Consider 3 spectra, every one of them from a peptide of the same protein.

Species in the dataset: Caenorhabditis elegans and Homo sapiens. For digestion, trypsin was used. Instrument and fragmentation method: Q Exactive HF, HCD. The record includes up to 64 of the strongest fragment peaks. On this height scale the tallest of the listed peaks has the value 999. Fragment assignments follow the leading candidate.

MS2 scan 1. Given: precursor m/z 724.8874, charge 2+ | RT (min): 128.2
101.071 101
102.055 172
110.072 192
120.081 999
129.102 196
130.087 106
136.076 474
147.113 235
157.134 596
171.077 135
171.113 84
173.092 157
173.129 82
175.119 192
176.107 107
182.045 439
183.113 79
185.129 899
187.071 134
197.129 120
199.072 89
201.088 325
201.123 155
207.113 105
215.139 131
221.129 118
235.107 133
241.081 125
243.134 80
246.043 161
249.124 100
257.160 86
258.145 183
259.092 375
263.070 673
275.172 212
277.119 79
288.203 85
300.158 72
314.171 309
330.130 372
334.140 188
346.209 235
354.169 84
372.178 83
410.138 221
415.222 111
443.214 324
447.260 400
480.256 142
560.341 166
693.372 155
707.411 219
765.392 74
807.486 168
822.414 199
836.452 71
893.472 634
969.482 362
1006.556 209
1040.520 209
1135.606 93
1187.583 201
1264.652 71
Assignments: y1+ +K at 147.113, y2+ +Q at 275.172, y3+ +A at 346.209, y4+ +T at 447.260, y5+ +L at 560.341, y6+ +F at 707.411, y7+ +E at 836.452, y8+ +G at 893.472, y9+ +I at 1006.556, y10+ +E at 1135.606, y11+ +E at 1264.652, b2+ +IA at 185.129, b3+ +E at 314.171, b4+ +E at 443.214, y1-H2O+ at 129.102, y1-NH3+ at 130.087, y2-H2O+ at 257.160, y2-NH3+ at 258.145, a2+ at 157.134, a4+ at 415.222, int(IG) at 171.113, int(TA) at 173.092, int(GE) at 187.071, int(LT-H2O) at 197.129, int(AE) at 201.088, int(LT) at 215.139, int(EE-H2O) at 241.081, int(EI) at 243.134, int(EF-CO) at 249.124, int(EE) at 259.092, int(EF) at 277.119, int(EIG) at 300.158, int(AEE) at 330.130, int(GEF) at 334.140, int(EEI-H2O) at 354.169, int(EEI) at 372.178, immonium Q at 101.071, immonium E at 102.055, immonium F at 120.081
ID: IAEEIGEFLTAQK
Chance of being right: 99%

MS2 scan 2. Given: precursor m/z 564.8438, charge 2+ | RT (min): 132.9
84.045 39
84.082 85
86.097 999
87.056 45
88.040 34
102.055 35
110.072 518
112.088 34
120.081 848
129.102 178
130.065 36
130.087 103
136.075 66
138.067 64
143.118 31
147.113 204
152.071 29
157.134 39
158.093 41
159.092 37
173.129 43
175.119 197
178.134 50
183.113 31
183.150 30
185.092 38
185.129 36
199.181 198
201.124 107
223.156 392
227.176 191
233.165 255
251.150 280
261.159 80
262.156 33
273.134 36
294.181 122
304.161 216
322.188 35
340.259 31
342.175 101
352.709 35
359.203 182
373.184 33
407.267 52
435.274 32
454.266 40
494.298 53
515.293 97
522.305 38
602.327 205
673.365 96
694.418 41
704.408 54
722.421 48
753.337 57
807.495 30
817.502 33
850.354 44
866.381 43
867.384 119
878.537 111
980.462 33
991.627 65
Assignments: y1+ +K at 147.113, y2+ +F at 294.181, y3+ +L at 407.267, y4+ +S at 494.298, y6+ +SL at 694.418, y7+ +L at 807.495, y8+ +A at 878.537, y9+ +L at 991.627, b2+ +HL at 251.150, b3+ +A at 322.188, b4+ +L at 435.274, b5+ +S at 522.305, b7+ +LS at 722.421, y1-H2O+ at 129.102, y1-NH3+ at 130.087, b7-H2O+ at 704.408, b7-H2O++ at 352.709, b8-H2O+ at 817.502, a2+ at 223.156, int(LA-CO) at 157.134, int(LS-CO) at 173.129, int(LS-H2O) at 183.113, int(LA) at 185.129, int(LS) at 201.124, int(LF-CO) at 233.165, int(LF) at 261.159, immonium K-NH3 at 84.082, immonium L/I at 86.097, immonium H at 110.072, immonium F at 120.081
ID: HLALSLSLFK
Chance of being right: 99%

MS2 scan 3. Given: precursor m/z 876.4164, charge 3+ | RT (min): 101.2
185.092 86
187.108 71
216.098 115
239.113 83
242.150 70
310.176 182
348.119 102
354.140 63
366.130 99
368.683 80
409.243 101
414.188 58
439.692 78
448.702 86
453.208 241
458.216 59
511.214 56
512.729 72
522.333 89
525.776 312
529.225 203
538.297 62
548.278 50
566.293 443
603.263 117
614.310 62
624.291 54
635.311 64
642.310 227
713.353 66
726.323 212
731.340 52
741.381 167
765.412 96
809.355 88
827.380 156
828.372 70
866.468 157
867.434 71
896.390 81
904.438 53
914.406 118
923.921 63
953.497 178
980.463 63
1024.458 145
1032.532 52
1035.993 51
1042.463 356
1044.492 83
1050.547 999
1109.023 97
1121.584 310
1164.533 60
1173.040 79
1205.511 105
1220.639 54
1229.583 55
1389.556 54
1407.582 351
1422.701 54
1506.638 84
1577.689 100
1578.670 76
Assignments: y2+ +YK at 310.176, y3+ +V at 409.243, y4+ +I at 522.333, y7+ +GGE at 765.412, y8+ +T at 866.468, y9+ +S at 953.497, y10+ +P at 1050.547, y10++ at 525.776, y11+ +A at 1121.584, y12+ +V at 1220.639, y14+ +SD at 1422.701, b2+ +HT at 239.113, b3+ +D at 354.140, b4+ +V at 453.208, b5+ +I at 566.293, b6+ +C[+57.0215] at 726.323, b7+ +T at 827.380, b7++ at 414.188, b8+ +S at 914.406, b9+ +Q at 1042.463, b10+ +Y at 1205.511, b10++ at 603.263, b12+ +SD at 1407.582, b13+ +V at 1506.638, b14+ +A at 1577.689, y10-H2O+ at 1032.532, b5-H2O+ at 548.278, b7-H2O+ at 809.355, b8-H2O+ at 896.390, b8-H2O++ at 448.702, b9-H2O+ at 1024.458, b9-H2O++ at 512.729, b12-H2O+ at 1389.556, a5+ at 538.297, int(PS) at 185.092, int(SQ) at 216.098, int(YSD-H2O) at 348.119, int(YSD) at 366.130, int(PSTGGE) at 529.225
ID: HTDVIC[+57.0215]TSQYSDVAPSTGGEIVYK
Chance of being right: 99%

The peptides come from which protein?
Laminin subunit beta-1 (lam-1, O44565, Caenorhabditis elegans).